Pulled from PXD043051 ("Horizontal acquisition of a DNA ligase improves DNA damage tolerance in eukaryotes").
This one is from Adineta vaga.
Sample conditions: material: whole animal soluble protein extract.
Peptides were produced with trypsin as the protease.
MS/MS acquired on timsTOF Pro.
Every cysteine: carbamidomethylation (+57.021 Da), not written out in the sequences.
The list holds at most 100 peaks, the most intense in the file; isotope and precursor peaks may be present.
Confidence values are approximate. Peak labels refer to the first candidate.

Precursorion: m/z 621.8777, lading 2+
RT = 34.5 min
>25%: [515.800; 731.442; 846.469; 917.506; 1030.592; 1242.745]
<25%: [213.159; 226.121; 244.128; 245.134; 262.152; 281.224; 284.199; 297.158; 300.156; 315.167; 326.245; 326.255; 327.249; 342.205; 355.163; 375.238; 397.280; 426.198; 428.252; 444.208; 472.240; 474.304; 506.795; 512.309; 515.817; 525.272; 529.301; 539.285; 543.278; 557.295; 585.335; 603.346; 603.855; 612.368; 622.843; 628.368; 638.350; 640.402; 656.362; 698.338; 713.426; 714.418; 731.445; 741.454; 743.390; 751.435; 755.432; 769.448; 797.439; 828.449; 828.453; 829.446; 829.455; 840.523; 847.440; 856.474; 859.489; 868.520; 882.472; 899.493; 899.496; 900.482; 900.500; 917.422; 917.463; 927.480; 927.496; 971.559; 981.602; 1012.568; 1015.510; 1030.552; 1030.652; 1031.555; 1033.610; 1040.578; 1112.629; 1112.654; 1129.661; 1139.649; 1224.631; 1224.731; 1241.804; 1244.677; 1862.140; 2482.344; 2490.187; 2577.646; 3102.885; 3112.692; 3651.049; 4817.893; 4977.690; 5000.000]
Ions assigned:
* 213.159 = b2
* 244.128 = internal-DK
* 262.152 = y2
* 284.199 = internal-VIA
* 300.156 = internal-IAD
* 315.167 = internal-ADK
* 326.245 = b3
* 342.205 = internal-EVI
* 375.238 = y3
* 397.280 = b4
* 428.252 = internal-IADK
* 444.208 = internal-ADKE
* 472.240 = internal-DKEV
* 474.304 = y4
* 506.795 = y9-H2O²⁺
* 512.309 = b5
* 515.800 = y9²⁺
* 585.335 = y5-H2O
* 603.346 = y5
* 640.402 = b6
* 713.426 = y6-H2O
* 714.418 = y6-NH3
* 731.442 = y6
* 741.454 = a7
* 751.435 = b7-H2O
* 769.448 = b7
* 828.453 = y7-H2O
* 829.446 = y7-NH3
* 829.455 = y7-H2O isotope
* 840.523 = a8
* 846.469 = y7
* 868.520 = b8
* 899.493 = y8-H2O
* 900.482 = y8-NH3
* 900.500 = y8-H2O isotope
* 917.506 = y8
* 981.602 = b9
* 1030.592 = y9
* 1112.629 = y10-NH3
* 1129.661 = y10
* 1242.745 = prec
Peptide call: LVIADKEVISR - 99%
Mods: none; Molecular formula: C55H99N15O17; Bond coverage: 9 of 10; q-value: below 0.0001; Measured neutral mass: 1241.741 Da